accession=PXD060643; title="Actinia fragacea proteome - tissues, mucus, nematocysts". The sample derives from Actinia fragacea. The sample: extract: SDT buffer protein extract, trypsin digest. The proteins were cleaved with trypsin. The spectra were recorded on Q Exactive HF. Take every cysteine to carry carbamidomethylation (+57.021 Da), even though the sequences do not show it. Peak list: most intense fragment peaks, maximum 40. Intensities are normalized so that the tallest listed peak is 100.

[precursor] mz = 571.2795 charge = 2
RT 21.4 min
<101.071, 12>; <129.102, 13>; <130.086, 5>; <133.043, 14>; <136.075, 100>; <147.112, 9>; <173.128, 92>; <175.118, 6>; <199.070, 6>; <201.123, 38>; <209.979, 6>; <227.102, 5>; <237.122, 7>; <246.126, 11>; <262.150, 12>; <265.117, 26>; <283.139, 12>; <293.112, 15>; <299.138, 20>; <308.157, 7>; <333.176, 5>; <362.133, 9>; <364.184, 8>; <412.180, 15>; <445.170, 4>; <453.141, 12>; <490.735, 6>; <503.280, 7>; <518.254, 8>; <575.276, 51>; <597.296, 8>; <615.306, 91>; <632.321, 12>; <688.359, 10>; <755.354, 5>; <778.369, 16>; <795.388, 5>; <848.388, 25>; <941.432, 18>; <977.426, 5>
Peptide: TVYYPGQEGK (confidence 99%)
Modifications: none | Chemical formula: C52H76N12O17 | Precursor error: -0.6 ppm | Explained intensity: 63% | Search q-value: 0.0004 | Observed mass: 1140.544 Da | Cleavage: one end was not made by the enzyme | Order not fixed by the main ion series: T1-V2, G6-Q7, E8-G9
Peak labels: 147.112 is y1+ | 333.176 is y3+ | 518.254 is y5+ | 615.306 is y6+ | 308.157 is y6++ | 778.369 is y7+ | 941.432 is y8+ | 201.123 is b2+ | 364.184 is b3+ | 129.102 is y1-H2O+ | 130.086 is y1-NH3+ | 597.296 is y6-H2O+ | 977.426 is b9-H2O+ | 173.128 is a2+ | 283.139 is internal-PGQ | 412.180 is internal-PGQE | 101.071 is imm(Q) | 136.075 is imm(Y)